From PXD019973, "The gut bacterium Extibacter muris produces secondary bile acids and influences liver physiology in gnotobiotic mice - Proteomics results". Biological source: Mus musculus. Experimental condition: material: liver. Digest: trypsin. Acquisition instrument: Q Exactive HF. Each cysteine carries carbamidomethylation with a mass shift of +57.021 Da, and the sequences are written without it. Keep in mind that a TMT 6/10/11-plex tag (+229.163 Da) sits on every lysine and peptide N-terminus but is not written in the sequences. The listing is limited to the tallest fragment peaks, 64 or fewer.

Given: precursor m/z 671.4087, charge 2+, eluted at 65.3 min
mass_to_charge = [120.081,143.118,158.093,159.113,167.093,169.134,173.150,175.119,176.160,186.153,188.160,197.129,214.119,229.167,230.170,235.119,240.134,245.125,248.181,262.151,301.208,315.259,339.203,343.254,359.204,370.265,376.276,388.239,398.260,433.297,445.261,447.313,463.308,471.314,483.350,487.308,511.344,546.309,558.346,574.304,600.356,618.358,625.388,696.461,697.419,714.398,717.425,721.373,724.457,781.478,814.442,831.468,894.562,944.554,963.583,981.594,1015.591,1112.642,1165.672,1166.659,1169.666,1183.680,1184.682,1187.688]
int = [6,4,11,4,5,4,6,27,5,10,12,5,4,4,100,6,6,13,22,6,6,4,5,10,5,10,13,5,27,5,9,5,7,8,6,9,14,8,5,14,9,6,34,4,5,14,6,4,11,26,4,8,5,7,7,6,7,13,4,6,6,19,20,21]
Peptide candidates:
1. PAINVGLSVSR - confident, 99%
Modified residues: only the fixed ones | Calculated mass: 1340.7979 Da | Precursor error: +3.7 ppm | Neutral mass: 1340.803 Da | Order not shown by the fragments: none
Labelled peaks: 175.12 -> y1, 262.15 -> y2, 618.36 -> y6, 717.43 -> y7, 831.47 -> y8, 944.55 -> y9, 1015.59 -> y10, 398.26 -> b2, 511.34 -> b3, 625.39 -> b4, 724.46 -> b5, 781.48 -> b6, 894.56 -> b7, 981.59 -> b8, 158.09 -> y1-NH3, 245.13 -> y2-NH3, 814.44 -> y8-NH3, 963.58 -> b8-H2O, 370.27 -> a2, 483.35 -> a3, 696.46 -> a5, 230.17 -> intact tag